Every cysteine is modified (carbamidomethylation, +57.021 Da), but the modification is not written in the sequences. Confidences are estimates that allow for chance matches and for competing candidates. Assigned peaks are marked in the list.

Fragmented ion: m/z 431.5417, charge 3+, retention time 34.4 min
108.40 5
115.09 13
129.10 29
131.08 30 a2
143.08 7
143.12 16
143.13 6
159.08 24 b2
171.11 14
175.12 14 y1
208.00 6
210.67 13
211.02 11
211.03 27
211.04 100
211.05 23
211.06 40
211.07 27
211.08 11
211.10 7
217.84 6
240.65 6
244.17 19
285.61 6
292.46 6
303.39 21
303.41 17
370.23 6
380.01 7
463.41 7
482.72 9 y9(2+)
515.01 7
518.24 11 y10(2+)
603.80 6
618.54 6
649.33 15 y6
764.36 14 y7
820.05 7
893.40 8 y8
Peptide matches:
  SAVAAEDGDKSSR (99%)
PTMs: none | Molecular formula: C50H85N17O23 | Monoisotopic mass: 1291.6004 Da | Intensity explained: 21% | Bonds covered: 7 of 12 | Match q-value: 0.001 | Order taken from the database: S1-A2, G8-S12

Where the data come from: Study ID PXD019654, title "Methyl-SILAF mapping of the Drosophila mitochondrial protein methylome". The sample is from Drosophila melanogaster. The enzyme used for digestion was trypsin. Note that fragmentation was by HCD.